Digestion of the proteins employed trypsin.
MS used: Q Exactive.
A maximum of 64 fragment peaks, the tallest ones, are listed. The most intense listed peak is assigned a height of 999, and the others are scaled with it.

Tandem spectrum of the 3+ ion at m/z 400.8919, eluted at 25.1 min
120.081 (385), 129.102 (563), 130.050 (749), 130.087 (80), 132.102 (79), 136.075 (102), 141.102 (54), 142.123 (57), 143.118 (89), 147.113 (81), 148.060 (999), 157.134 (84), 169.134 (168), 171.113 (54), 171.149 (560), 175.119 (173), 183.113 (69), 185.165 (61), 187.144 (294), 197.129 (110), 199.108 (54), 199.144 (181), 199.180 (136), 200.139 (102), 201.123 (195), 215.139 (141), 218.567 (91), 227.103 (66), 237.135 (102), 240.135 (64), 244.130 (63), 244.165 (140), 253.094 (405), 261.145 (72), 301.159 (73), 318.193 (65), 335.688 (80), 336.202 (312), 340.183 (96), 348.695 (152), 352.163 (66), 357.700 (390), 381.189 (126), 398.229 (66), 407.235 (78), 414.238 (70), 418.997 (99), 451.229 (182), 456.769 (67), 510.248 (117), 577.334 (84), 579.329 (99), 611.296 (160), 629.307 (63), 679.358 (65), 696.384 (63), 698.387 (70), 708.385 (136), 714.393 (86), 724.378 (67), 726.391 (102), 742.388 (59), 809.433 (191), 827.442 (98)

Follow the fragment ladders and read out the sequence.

Precursor at m/z 400.8919 and 3+, hence neutral mass 1199.654 Da.

Here is the b series, read from the N-terminus and starting from a proton (1.007):
b2 199.144: +198.137 = possibly V + V
b3 336.202: +137.058 = H
b4 451.229: +115.027 = D
b5 579.329: +128.100 = K
b6 726.391: +147.062 = F
b7 827.442: +101.051 = T
Gap between the last b ion and the whole peptide (MH+, less water): 355.21 = a stretch that the mass alone does not identify

Reading, N- to C-terminus: [198.137]HDKFT[355.21] (unresolved stretches are given as masses).

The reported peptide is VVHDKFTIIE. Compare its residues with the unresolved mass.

VV accounts for the 198.137 gap (calc. 198.137).
IIE accounts for the 355.21 gap (calc. 355.211).
Peptide mass: 1199.655 Da (calculated).

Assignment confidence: almost certain
Peak identities:
  148.06 y1
  130.05 y1-H2O
  171.15 a2
  253.09 int(HD)
  120.08 imm. F
  336.20 b3
  187.14 int(TI-CO)
  809.43 b7-H2O
  451.23 b4
  199.14 b2
  215.14 int(TI)
  708.39 b6-H2O
  381.19 int(HDK)
  197.13 int(TI-H2O)
  237.14 int(VH)
  726.39 b6
  579.33 b5
  827.44 b7
  261.15 y2
  352.16 int(VHD)
  318.19 b3-H2O
  244.13 int(DK)